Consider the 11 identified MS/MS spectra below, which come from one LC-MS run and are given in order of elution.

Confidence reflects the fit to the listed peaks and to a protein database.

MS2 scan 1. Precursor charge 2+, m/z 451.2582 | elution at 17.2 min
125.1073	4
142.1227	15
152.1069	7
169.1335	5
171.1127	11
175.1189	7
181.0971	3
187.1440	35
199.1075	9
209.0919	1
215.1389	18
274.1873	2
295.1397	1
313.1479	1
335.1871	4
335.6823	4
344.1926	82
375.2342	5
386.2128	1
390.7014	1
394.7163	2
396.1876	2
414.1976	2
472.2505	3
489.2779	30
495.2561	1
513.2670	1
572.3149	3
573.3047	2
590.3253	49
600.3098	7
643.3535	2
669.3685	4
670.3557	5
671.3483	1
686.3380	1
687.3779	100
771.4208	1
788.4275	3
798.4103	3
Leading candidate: LTPTNTVR
Assignment confidence: 0.99
Modified residues: none | Precursor neutral mass: 900.502 Da
Annotation: 171.1127 -> int TP-CO, 175.1189 -> y1, 181.0971 -> int TP-H2O, 187.1440 -> a2, 199.1075 -> int TP, 215.1389 -> b2, 274.1873 -> y2, 295.1397 -> int PTN-H2O, 313.1479 -> int PTN, 335.1871 -> y6-H2O++, 335.6823 -> y6-NH3++, 344.1926 -> y6++, 375.2342 -> y3, 394.7163 -> y7++, 414.1976 -> int TPTN, 472.2505 -> y4-NH3, 489.2779 -> y4, 513.2670 -> int PTNTV, 572.3149 -> y5-H2O, 573.3047 -> y5-NH3, 590.3253 -> y5, 669.3685 -> y6-H2O, 670.3557 -> y6-NH3, 687.3779 -> y6, 788.4275 -> y7

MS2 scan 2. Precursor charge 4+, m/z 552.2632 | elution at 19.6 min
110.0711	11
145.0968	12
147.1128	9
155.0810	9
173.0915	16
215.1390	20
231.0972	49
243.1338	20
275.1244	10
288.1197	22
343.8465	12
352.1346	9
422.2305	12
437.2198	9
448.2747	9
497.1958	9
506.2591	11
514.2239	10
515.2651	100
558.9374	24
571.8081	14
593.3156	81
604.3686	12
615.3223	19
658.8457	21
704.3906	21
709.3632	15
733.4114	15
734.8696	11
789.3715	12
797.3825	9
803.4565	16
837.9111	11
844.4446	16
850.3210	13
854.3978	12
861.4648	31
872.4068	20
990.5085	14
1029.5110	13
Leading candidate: ATGNSTPC[+57.0215]TSSLPTTHPPSHR
Assignment confidence: 0.90
Modified residues: carbamidomethylation on C8 | Precursor neutral mass: 2205.024 Da
Annotation: 110.0711 -> immonium H, 145.0968 -> a2, 155.0810 -> b2-H2O, 173.0915 -> b2, 343.8465 -> y9+++, 506.2591 -> y9-H2O++, 514.2239 -> b6-H2O, 515.2651 -> y9++, 558.9374 -> y15+++, 571.8081 -> y10++, 593.3156 -> y5, 615.3223 -> y11++, 658.8457 -> y12++, 709.3632 -> y13++, 789.3715 -> y14++, 837.9111 -> y15++, 1029.5110 -> y9

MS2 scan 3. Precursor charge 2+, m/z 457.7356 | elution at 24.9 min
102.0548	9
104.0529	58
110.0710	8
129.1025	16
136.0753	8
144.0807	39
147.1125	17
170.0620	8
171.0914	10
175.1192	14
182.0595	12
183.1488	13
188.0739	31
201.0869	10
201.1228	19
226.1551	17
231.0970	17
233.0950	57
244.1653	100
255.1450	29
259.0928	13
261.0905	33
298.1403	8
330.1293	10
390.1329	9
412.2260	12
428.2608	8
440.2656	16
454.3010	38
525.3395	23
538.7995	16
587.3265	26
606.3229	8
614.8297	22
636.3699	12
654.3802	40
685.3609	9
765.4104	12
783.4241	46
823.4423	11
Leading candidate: MEEAPLPK
Assignment confidence: 0.99
Modified residues: none | Precursor neutral mass: 913.457 Da
Annotation: 102.0548 -> immonium E, 104.0529 -> immonium M, 129.1025 -> y1-H2O, 147.1125 -> y1, 201.0869 -> int EA, 226.1551 -> y2-H2O, 231.0970 -> int EE-CO, 233.0950 -> a2, 244.1653 -> y2, 259.0928 -> int EE, 261.0905 -> b2, 298.1403 -> int EAP, 330.1293 -> int EEA, 390.1329 -> b3, 454.3010 -> y4, 525.3395 -> y5, 636.3699 -> y6-H2O, 654.3802 -> y6, 765.4104 -> y7-H2O, 783.4241 -> y7

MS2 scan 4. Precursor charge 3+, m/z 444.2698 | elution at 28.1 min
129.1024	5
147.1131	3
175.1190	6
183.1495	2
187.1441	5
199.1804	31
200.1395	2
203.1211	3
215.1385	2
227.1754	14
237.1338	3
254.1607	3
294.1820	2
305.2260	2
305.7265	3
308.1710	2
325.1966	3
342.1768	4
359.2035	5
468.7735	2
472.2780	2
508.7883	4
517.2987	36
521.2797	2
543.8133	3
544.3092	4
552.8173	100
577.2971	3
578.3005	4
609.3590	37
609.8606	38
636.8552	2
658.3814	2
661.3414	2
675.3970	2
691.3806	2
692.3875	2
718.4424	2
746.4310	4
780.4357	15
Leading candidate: LLAPRPGGPLPSR
Assignment confidence: 0.99
Modified residues: none | Precursor neutral mass: 1329.788 Da
Annotation: 175.1190 -> y1, 199.1804 -> a2, 227.1754 -> b2, 254.1607 -> int PR, 325.1966 -> int APR, 342.1768 -> y3-NH3, 359.2035 -> y3, 468.7735 -> y9++, 508.7883 -> y10-NH3++, 517.2987 -> y10++, 543.8133 -> y11-H2O++, 544.3092 -> y11-NH3++, 552.8173 -> y11++, 609.3590 -> y12++, 609.8606 -> y12++ iso1, 780.4357 -> y8

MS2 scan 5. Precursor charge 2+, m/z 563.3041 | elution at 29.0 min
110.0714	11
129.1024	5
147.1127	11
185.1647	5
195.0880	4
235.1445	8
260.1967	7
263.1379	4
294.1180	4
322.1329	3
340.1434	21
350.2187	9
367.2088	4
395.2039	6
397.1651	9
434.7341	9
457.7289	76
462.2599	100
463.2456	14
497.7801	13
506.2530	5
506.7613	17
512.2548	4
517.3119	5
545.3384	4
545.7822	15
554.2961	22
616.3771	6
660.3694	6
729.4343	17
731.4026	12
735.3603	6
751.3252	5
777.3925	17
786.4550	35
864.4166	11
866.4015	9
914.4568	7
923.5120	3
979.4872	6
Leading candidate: MAHGPGALMLK
Assignment confidence: 0.90
Modified residues: none | Precursor neutral mass: 1124.594 Da
Annotation: 110.0714 -> immonium H, 129.1024 -> y1-H2O, 147.1127 -> y1, 195.0880 -> int HG, 260.1967 -> y2, 322.1329 -> b3-H2O, 340.1434 -> b3, 397.1651 -> b4, 462.2599 -> y9++, 497.7801 -> y10++, 554.2961 -> precursor-H2O++, 729.4343 -> y7, 735.3603 -> b8, 786.4550 -> y8, 866.4015 -> b9, 923.5120 -> y9, 979.4872 -> b10

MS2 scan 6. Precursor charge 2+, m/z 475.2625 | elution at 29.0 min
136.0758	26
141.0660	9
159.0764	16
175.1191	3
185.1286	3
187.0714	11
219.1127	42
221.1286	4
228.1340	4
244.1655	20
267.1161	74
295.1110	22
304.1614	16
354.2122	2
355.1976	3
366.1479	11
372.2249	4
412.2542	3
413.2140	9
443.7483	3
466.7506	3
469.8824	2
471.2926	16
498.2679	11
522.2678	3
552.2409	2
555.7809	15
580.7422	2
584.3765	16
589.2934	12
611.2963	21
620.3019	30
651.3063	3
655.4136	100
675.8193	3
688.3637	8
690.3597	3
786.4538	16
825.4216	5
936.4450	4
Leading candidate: YMAIVQPK
Assignment confidence: 0.99
Modified residues: none | Precursor neutral mass: 948.510 Da
Annotation: 136.0758 -> immonium Y, 185.1286 -> int AI, 228.1340 -> int VQ, 244.1655 -> y2, 267.1161 -> a2, 295.1110 -> b2, 354.2122 -> y3-H2O, 355.1976 -> y3-NH3, 366.1479 -> b3, 372.2249 -> y3, 412.2542 -> int AIVQ, 466.7506 -> precursor-NH3++, 471.2926 -> y4, 584.3765 -> y5, 655.4136 -> y6, 786.4538 -> y7

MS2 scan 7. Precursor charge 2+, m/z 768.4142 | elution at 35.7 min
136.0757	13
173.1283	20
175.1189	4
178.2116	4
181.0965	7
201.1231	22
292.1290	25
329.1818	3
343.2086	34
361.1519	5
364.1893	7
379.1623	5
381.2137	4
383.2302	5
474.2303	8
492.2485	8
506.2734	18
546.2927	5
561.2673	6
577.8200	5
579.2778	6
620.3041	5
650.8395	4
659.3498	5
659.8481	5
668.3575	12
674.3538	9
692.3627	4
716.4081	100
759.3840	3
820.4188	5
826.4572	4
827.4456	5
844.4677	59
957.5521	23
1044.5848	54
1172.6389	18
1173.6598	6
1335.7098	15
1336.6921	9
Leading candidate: TVYQSIQPIYPAR
Assignment confidence: 0.99
Modified residues: none | Precursor neutral mass: 1534.814 Da
Annotation: 136.0757 -> immonium Y, 173.1283 -> a2, 175.1189 -> y1, 201.1231 -> b2, 292.1290 -> int YQ, 329.1818 -> int QSI, 343.2086 -> y3, 361.1519 -> int YQS-H2O, 364.1893 -> b3, 379.1623 -> int YQS, 474.2303 -> b4-H2O, 492.2485 -> b4, 506.2734 -> y4, 561.2673 -> b5-H2O, 577.8200 -> y10-H2O++, 579.2778 -> b5, 659.3498 -> y11-H2O++, 659.8481 -> y11-NH3++, 668.3575 -> y11++, 674.3538 -> b6-H2O, 692.3627 -> b6, 716.4081 -> y6, 820.4188 -> b7, 827.4456 -> y7-NH3, 844.4677 -> y7, 957.5521 -> y8, 1044.5848 -> y9, 1172.6389 -> y10, 1335.7098 -> y11

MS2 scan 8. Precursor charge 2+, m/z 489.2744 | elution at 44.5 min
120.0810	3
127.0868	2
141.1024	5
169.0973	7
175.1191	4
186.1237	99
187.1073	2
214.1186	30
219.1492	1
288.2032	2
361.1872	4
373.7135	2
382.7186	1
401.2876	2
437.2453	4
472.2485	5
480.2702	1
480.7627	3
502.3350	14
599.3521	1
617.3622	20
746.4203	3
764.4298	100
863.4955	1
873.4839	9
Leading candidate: NVFDTLIR
Assignment confidence: 0.99
Modified residues: none | Precursor neutral mass: 976.534 Da
Annotation: 120.0810 -> immonium F, 175.1191 -> y1, 186.1237 -> a2, 214.1186 -> b2, 288.2032 -> y2, 361.1872 -> b3, 373.7135 -> y6-H2O++, 382.7186 -> y6++, 401.2876 -> y3, 480.2702 -> precursor-H2O++, 480.7627 -> precursor-NH3++, 502.3350 -> y4, 599.3521 -> y5-H2O, 617.3622 -> y5, 746.4203 -> y6-H2O, 764.4298 -> y6, 863.4955 -> y7

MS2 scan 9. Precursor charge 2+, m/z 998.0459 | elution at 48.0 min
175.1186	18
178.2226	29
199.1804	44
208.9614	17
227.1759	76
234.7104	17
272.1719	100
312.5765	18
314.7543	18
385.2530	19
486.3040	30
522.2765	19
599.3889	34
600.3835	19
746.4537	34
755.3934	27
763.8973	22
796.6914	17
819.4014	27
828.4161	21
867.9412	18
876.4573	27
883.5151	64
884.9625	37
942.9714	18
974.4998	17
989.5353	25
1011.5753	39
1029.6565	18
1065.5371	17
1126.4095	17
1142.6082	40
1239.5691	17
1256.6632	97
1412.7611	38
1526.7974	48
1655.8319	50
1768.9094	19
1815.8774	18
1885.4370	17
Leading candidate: LLIENGVNMQHFLTIPR
Assignment confidence: 0.99
Modified residues: none | Precursor neutral mass: 1994.077 Da
Annotation: 175.1186 -> y1, 199.1804 -> a2, 227.1759 -> b2, 272.1719 -> y2, 385.2530 -> y3, 486.3040 -> y4, 599.3889 -> y5, 746.4537 -> y6, 755.3934 -> b13++, 763.8973 -> y13++, 819.4014 -> y14-H2O++, 828.4161 -> y14++, 876.4573 -> y15-NH3++, 883.5151 -> y7, 884.9625 -> y15++, 989.5353 -> precursor-NH3++, 1011.5753 -> y8, 1142.6082 -> y9, 1256.6632 -> y10, 1412.7611 -> y12, 1526.7974 -> y13, 1655.8319 -> y14, 1768.9094 -> y15

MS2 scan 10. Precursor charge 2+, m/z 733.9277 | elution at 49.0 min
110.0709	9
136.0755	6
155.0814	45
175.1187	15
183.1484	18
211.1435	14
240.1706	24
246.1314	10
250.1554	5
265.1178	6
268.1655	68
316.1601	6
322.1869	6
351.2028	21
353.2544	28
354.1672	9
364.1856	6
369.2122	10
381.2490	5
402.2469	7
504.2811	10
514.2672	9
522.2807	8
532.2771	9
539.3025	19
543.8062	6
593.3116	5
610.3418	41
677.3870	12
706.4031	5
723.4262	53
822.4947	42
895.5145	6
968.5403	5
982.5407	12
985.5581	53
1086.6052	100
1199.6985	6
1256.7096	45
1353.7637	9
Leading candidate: LPGITYVLAHLNR
Assignment confidence: 0.99
Modified residues: none | Precursor neutral mass: 1465.841 Da
Annotation: 110.0709 -> immonium H, 136.0755 -> immonium Y, 155.0814 -> int PG, 175.1187 -> y1, 183.1484 -> a2, 211.1435 -> b2, 240.1706 -> a3, 250.1554 -> b3-H2O, 265.1178 -> int TY, 268.1655 -> b3, 322.1869 -> int LAH, 353.2544 -> a4, 364.1856 -> int TYV, 369.2122 -> int PGIT, 381.2490 -> b4, 402.2469 -> y3, 522.2807 -> y4-NH3, 532.2771 -> int PGITY, 539.3025 -> y4, 543.8062 -> y9++, 593.3116 -> y5-NH3, 610.3418 -> y5, 677.3870 -> y12++, 706.4031 -> y6-NH3, 723.4262 -> y6, 822.4947 -> y7, 985.5581 -> y8, 1086.6052 -> y9, 1199.6985 -> y10, 1256.7096 -> y11, 1353.7637 -> y12

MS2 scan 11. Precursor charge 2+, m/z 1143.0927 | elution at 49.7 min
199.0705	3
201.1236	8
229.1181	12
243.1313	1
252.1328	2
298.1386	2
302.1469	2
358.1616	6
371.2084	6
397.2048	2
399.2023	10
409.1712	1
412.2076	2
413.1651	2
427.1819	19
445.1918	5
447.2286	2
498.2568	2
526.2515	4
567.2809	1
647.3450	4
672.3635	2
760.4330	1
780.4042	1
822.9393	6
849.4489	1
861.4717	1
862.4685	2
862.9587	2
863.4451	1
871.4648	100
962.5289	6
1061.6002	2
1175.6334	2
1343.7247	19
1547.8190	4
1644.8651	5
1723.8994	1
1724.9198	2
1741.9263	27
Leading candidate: DLESVPPGFPANVTTLSLSANR
Assignment confidence: 0.99
Modified residues: none | Precursor neutral mass: 2284.171 Da
Annotation: 201.1236 -> a2, 229.1181 -> b2, 243.1313 -> int LE, 252.1328 -> int PPG, 302.1469 -> int PGF, 358.1616 -> b3, 399.2023 -> int PPGF, 427.1819 -> b4-H2O, 445.1918 -> b4, 447.2286 -> y4, 526.2515 -> b5-H2O, 647.3450 -> y6, 672.3635 -> y13++, 760.4330 -> y7, 822.9393 -> y16++, 861.4717 -> y8, 862.4685 -> y17-H2O++, 862.9587 -> y17-NH3++, 871.4648 -> y17++, 962.5289 -> y9, 1061.6002 -> y10, 1175.6334 -> y11, 1343.7247 -> y13, 1547.8190 -> y15, 1644.8651 -> y16, 1723.8994 -> y17-H2O, 1724.9198 -> y17-NH3, 1741.9263 -> y17

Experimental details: The sample: run type: standard. MS/MS fragmentation: HCD. Source: synthetic peptides.